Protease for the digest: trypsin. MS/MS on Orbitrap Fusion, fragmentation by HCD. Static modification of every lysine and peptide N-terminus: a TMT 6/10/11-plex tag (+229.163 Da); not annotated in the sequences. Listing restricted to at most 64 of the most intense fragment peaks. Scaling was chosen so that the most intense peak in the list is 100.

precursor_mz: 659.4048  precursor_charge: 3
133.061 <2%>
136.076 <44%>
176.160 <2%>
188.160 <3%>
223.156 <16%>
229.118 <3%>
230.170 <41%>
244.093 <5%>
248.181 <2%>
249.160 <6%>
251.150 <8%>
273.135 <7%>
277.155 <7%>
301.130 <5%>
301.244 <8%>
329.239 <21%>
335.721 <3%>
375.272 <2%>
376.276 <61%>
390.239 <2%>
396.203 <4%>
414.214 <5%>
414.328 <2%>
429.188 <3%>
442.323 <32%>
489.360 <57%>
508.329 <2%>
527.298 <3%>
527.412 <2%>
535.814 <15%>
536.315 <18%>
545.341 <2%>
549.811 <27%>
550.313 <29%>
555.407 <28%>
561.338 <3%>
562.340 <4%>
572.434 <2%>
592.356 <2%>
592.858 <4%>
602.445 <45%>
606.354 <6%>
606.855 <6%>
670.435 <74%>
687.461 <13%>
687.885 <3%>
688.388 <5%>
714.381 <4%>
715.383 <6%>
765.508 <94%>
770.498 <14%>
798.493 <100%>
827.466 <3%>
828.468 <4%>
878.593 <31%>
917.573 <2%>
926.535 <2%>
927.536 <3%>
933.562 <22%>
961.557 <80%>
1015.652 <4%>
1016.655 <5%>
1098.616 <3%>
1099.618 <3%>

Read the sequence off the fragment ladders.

A precursor at m/z 659.4048 with charge 3+ means a neutral mass of 1975.193 Da.

Take water plus a proton (19.018) as the start and read the y series from the C-terminus:
y1 376.276: +357.258 = K(+229.16)
y2 489.360: +113.084 = L/I
y3 602.445: +113.085 = L/I
y4 765.508: +163.063 = Y
y5 878.593: +113.085 = L/I
y6 1015.652: +137.059 = H
MH+ - last y ion: 960.55 = unidentified residues

b ladder from the N-terminus, baseline proton = 1.007:
b1 329.239: +328.232 = V with the terminal +229.16
b2 442.323: +113.084 = L/I
b3 555.407: +113.084 = L/I
b4 670.435: +115.028 = D
b5 798.493: +128.058 = Q
b6 961.557: +163.064 = Y
b7 1098.616: +137.059 = H

Matched peptide: VLIDQYHIYLLK. Calculated mass: 1975.191 Da. These steps cannot tell L from I.

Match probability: 99%
Peak assignments: Y immonium at 136.076 | int(HI-28) at 223.156 | int(ID) at 229.118 | intact tag at 230.170 | int(DQ) at 244.093 | int(IY-28) at 249.160 | int(HI) at 251.150 | int(YH-28) at 273.135 | int(IY) at 277.155 | int(YH) at 301.130 | a1 at 301.244 | b1 at 329.239 | y1 at 376.276 | int(IYL) at 390.239 | int(YHI) at 414.214 | a2 at 414.328 | int(QYH) at 429.188 | b2 at 442.323 | y2 at 489.360 | y6^2 at 508.329 | int(HIYL) at 527.298 | a3 at 527.412 | b7^2 at 549.811 | b7^2 isotope at 550.313 | b3 at 555.407 | y3 at 602.445 | b8^2 at 606.354 | b8^2 isotope at 606.855 | b4 at 670.435 | b9^2 at 687.885 | y4 at 765.508 | a5 at 770.498 | b5 at 798.493 | y5 at 878.593 | a6 at 933.562 | b6 at 961.557 | y6 at 1015.652 | y6 isotope at 1016.655 | b7 at 1098.616 | b7 isotope at 1099.618